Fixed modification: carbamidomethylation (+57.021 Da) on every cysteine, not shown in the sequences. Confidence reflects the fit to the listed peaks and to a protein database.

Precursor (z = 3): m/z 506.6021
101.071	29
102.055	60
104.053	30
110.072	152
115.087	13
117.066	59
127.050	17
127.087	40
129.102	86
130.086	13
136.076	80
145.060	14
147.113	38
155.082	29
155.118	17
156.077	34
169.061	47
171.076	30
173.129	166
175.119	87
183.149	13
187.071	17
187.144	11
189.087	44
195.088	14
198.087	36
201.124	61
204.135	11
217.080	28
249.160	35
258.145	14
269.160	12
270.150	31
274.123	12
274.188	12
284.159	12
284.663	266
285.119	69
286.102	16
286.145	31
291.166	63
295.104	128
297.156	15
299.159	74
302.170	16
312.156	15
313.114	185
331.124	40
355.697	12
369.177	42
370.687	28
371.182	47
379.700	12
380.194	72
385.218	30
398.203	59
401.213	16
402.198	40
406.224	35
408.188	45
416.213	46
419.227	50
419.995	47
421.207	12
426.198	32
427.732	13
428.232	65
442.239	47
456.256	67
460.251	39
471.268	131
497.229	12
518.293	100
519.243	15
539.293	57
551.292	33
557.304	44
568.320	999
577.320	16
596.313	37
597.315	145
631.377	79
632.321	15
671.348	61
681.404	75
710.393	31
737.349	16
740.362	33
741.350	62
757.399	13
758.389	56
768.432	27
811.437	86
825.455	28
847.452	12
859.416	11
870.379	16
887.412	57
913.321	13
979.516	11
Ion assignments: 147.11 y1+ +K | 204.14 y2+ +G | 291.17 y3+ +S | 419.23 y4+ +Q | 518.29 y5+ +V | 631.38 y6+ +L | 847.45 y8+ +SE | 385.22 b3+ +REV | 456.26 b4+ +A | 557.30 b5+ +T | 671.35 b6+ +N | 887.41 b8+ +SE | 129.10 y1-H2O+ | 130.09 y1-NH3+ | 401.21 y4-H2O+ | 402.20 y4-NH3+ | 539.29 b5-H2O+ | 270.15 b5-H2O++ | 740.36 b7-H2O+ | 741.35 b7-NH3+ | 370.69 b7-H2O++ | 371.18 b7-NH3++ | 101.07 immonium Q | 102.06 immonium E
Matches:
1. REVATNSELVQSGK, probability 0.99
Mods: none; Molecular formula: C62H108N20O24; Error: -0.0 ppm; Bonds covered: 10 of 13; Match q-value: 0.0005; Termini: one end was not made by the enzyme; Order not shown by the fragments: R1-V3, S7-E8

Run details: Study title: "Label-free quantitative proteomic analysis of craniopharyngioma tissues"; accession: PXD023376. The sample is from Homo sapiens. Recorded for this sample: material: tumor tissue; clinical group: papillary craniopharyngioma. Proteins were proteolysed with trypsin. The mass spectrometer used was Q Exactive Plus, with HCD as the fragmentation method.